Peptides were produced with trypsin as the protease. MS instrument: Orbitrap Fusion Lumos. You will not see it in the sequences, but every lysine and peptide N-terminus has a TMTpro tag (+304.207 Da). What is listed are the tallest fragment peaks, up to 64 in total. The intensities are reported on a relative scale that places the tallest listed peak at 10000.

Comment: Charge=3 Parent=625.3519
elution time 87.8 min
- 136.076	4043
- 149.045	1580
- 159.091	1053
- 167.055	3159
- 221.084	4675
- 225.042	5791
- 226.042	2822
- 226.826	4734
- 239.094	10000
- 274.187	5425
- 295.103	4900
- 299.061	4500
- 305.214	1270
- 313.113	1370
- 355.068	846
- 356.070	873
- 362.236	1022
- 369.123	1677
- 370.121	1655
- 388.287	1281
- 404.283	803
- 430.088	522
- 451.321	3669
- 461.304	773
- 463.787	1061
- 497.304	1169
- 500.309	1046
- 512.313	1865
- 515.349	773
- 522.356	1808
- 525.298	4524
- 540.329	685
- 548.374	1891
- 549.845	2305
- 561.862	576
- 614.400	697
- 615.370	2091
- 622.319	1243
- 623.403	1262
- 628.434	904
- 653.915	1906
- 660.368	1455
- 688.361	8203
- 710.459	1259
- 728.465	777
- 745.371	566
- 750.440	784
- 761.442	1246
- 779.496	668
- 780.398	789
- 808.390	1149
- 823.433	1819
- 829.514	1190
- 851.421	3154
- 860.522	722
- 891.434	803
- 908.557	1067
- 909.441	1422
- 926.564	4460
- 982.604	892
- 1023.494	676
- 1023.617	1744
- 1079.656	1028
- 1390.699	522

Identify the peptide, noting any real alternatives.
GYYYPPTLLLDVR - 99%

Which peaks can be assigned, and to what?
mz,ion
274.187,y(2)
728.465,y(6)
829.514,y(7)
926.564,y(8)
463.787,y(8)²⁺
1023.617,y(9)
512.313,y(9)²⁺
362.236,b(1)
525.298,b(2)
688.361,b(3)
851.421,b(4)
710.459,y(6)-H2O
908.557,y(8)-H2O
497.304,a(2)
660.368,a(3)
823.433,a(4)
136.076,imm. Y
305.214,intact tag